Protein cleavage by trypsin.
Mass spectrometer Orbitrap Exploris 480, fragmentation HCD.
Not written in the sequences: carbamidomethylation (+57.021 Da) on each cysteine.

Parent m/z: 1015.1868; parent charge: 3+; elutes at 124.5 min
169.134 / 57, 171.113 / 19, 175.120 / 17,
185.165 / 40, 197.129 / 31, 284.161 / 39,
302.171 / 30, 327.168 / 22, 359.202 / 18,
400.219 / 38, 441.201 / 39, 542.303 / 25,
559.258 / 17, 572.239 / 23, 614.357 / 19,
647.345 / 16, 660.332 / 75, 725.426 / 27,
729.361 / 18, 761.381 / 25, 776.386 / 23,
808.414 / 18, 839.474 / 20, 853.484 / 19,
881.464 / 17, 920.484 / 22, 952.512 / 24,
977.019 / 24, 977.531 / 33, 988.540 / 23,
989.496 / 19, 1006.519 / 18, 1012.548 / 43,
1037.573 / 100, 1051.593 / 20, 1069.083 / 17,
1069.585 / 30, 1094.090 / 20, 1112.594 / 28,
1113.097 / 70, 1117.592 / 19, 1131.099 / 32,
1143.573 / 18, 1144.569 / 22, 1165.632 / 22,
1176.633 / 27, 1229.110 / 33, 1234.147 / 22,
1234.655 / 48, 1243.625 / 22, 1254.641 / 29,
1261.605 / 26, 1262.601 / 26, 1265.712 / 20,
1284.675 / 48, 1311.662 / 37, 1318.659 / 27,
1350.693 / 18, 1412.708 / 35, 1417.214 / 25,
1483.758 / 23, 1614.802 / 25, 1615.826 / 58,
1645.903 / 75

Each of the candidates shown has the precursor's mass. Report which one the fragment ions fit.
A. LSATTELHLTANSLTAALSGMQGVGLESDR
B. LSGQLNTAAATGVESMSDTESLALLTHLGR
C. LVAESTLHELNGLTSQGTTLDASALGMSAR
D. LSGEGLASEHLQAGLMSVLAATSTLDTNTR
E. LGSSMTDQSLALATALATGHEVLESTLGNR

E, which is LGSSMTDQSLALATALATGHEVLESTLGNR.

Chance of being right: 0.99
Explained peaks: 175.12 y(1)+ | 647.35 y(6)+ | 776.39 y(7)+ | 988.54 y(9)+ | 1117.59 y(10)+ | 1254.64 y(11)+ | 1311.66 y(12)+ | 1412.71 y(13)+ | 1483.76 y(14)+ | 920.48 y(18)++ | 977.02 y(19)++ | 1012.55 y(20)++ | 1069.08 y(21)++ | 1112.59 y(22)++ | 1176.63 y(23)++ | 1234.15 y(24)++ | 1284.68 y(25)++ | 171.11 b(2)+ | 542.30 y(5)-H2O+ | 327.17 b(4)-H2O+ | 559.26 b(6)-H2O+ | 1614.80 b(17)-NH3+ | 284.16 internal STL-H2O | 302.17 internal STL | 400.22 internal QSLA | 1069.59 y(21)++ isotope | 1113.10 y(22)++ isotope | 1234.66 y(24)++ isotope